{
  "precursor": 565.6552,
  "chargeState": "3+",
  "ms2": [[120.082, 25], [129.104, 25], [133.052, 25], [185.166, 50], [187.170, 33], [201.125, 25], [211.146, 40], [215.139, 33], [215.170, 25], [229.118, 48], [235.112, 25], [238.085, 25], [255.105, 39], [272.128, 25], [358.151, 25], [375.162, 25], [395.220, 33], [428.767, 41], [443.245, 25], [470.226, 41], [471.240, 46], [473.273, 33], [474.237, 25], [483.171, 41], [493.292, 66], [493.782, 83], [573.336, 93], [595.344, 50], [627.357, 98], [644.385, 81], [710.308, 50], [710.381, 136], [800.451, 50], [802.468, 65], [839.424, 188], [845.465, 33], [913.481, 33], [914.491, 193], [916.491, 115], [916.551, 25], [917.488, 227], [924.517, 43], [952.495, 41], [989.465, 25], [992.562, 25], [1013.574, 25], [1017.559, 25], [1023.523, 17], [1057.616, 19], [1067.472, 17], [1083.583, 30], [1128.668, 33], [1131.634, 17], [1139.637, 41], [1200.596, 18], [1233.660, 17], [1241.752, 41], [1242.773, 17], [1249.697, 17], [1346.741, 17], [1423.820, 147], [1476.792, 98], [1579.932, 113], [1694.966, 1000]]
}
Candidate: DRPLLDELVALRER [99%]
Mods: none; Chemical formula: C73H127N23O23; Monoisotopic mass: 1693.9475 Da; Intensity explained: 28%; Backbone bonds with an ion: 7 of 13; Stretches of unproven order: P3-D6, L11-R14
Interpreted peaks: 839.42 [b7] | 1423.82 [y12] | 710.38 [b6] | 1579.93 [y13] | 627.36 [y5-NH3] | 573.34 [y4] | 644.39 [y5] | 493.29 [y8(2+)] | 471.24 [int(LLDE)] | 924.52 [a8] | 428.77 [y7(2+)] | 952.50 [b8] | 255.11 [b2-NH3] | 1083.58 [y9-NH3]

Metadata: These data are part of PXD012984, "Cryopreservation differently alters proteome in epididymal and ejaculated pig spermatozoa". Origin (species): Sus scrofa domesticus. Sample conditions: material: spermatozoa. Digestion protease: trypsin. Note that the instrument was TripleTOF 5600.